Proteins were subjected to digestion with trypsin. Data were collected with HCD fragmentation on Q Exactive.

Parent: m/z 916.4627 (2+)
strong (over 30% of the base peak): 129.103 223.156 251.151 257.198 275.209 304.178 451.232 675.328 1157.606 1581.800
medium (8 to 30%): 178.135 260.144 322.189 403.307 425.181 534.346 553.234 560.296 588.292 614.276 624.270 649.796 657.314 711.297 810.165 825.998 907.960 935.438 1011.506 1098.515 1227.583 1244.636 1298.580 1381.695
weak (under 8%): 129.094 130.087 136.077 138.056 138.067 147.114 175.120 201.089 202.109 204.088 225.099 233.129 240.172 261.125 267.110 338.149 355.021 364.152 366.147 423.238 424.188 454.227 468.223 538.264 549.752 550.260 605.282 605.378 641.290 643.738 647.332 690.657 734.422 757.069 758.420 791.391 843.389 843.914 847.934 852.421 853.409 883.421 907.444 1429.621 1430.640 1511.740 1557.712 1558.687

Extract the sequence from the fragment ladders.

The precursor at m/z 916.4627 with charge 2+ has a neutral mass of 1830.911 Da.

Stepping through the y ions from the C-terminus, beginning from water plus a proton (19.018):
y1 147.114: +128.096 = K
y2 275.209: +128.095 = K
y3 403.307: +128.098 = K
y4 534.346: +131.039 = M
y5 605.378: +71.032 = A
y6 734.422: +129.044 = E
y 1157.606: +423.184 = a stretch of undetermined residues
y 1244.636: +87.030 = S
y 1381.695: +137.059 = H
How far from the last y ion to MH+? 450.22 = a stretch of undetermined residues

b series (read from the N-terminus; start 1.007, a proton):
b2 251.151: +250.144 = maybe H + L/I; order not shown
b3 322.189: +71.038 = A
b4 451.232: +129.043 = E
b5 588.292: +137.060 = H
b6 675.328: +87.036 = S
b8 935.438: +260.110 = maybe L/I + M(+15.99), or P + Y; order not shown
b9 1098.515: +163.077 = Y
b11 1298.580: +200.065 = maybe A + E, or C + P; order not shown
b12 1429.621: +131.041 = M
b13 1557.712: +128.091 = K
Step from the final b ion to the whole peptide (MH+ - H2O): 256.20 = a mass that would fit K + K

The steps fix [gap 250.144]AEHS[gap 260.110]YEAMKKK, where a mass stands for residues that they leave open.

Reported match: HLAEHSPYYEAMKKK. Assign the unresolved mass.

250.144 Da is HL, whose residues add up to 250.143.
260.110 Da is PY, whose residues add up to 260.116.
Whole peptide: calculated 1830.909 Da, measured 1830.911.

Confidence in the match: 99%
Peak identities:
- y1-H2O, 129.103
- y1-NH3, 130.087
- imm Y, 136.077
- y1, 147.114
- int. AE, 201.089
- a2, 223.156
- int. HS, 225.099
- int. PY-CO, 233.129
- b2, 251.151
- y2-H2O, 257.198
- int. MK, 260.144
- int. PY, 261.125
- int. EH, 267.110
- y2, 275.209
- b3-H2O, 304.178
- b3, 322.189
- int. AEH, 338.149
- int. YEA, 364.152
- y3, 403.307
- a4, 423.238
- int. PYY, 424.188
- int. AEHS, 425.181
- b4, 451.232
- b8^2, 468.223
- y4, 534.346
- b9^2, 549.752
- int. PYYE, 553.234
- a5, 560.296
- b5, 588.292
- y5, 605.378
- b10^2, 614.276
- int. PYYEA, 624.270
- a6, 647.332
- b11^2, 649.796
- b6-H2O, 657.314
- b6, 675.328
- y6, 734.422
- y13^2, 791.391
- y14^2, 847.934
- a8, 907.444
- precursor-NH3^2, 907.960
- b8, 935.438
- b9, 1098.515
- y9, 1157.606
- y10, 1244.636
- b11, 1298.580
- y11, 1381.695
- b12, 1429.621
- b13, 1557.712